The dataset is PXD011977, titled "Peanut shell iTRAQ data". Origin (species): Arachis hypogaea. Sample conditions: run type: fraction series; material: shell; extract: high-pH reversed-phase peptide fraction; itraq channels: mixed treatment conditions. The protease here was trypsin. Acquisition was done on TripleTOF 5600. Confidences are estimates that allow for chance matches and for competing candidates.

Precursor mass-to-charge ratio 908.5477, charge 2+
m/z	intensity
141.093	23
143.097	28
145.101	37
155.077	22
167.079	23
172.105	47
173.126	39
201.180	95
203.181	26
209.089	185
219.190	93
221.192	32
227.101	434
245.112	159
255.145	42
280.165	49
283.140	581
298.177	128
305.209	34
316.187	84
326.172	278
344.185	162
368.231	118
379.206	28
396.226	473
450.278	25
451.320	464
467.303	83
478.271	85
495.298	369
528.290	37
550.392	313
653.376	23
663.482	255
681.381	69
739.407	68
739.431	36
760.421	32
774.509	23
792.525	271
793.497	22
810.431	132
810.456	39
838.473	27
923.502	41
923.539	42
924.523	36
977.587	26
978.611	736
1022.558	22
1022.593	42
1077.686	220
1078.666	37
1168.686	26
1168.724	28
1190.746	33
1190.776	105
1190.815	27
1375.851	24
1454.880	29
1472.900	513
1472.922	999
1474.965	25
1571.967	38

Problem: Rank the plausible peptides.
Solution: (+42.01)-TTVPGQLVWEIVK(+304.21)
Probability correct: 99%

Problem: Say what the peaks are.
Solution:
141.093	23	none
143.097	28	none
145.101	37	none
155.077	22	none
167.079	23	none
172.105	47	none
173.126	39	none
201.180	95	none
203.181	26	none
209.089	185	none
219.190	93	none
221.192	32	none
227.101	434	b2-H2O
245.112	159	b2
255.145	42	none
280.165	49	none
283.140	581	none
298.177	128	none
305.209	34	none
316.187	84	a3
326.172	278	b3-H2O
344.185	162	b3
368.231	118	none
379.206	28	none
396.226	473	int PGQL
450.278	25	none
451.320	464	y1
467.303	83	none
478.271	85	none
495.298	369	int PGQLV
528.290	37	int LVWE
550.392	313	y2
653.376	23	none
663.482	255	y3
681.381	69	int PGQLVW
739.407	68	b7
739.431	36	none
760.421	32	none
774.509	23	y4-H2O
792.525	271	y4
793.497	22	none
810.431	132	none
810.456	39	none
838.473	27	b8
923.502	41	none
923.539	42	none
924.523	36	none
977.587	26	none
978.611	736	y5
1022.558	22	none
1022.593	42	none
1077.686	220	y6
1078.666	37	none
1168.686	26	none
1168.724	28	none
1190.746	33	y7
1190.776	105	none
1190.815	27	none
1375.851	24	y9
1454.880	29	y10-H2O
1472.900	513	y10
1472.922	999	none
1474.965	25	none
1571.967	38	y11

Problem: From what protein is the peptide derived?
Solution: Ribosomal eL28/Mak16 domain-containing protein (Ahy_A07g036178, A0A445CFG7), residues 25 to 37 (shared; other genes: 3).

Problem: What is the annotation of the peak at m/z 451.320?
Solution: The peak at m/z 451.320 is assigned to y1, which represents the last residue (K), charge 1+.

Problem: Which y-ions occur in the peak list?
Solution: y1, y2, y3, y4, y5, y6, y7, y9, y10 and y11.

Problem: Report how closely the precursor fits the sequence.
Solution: Theoretical m/z = 908.5297, thus error = +19.8 ppm.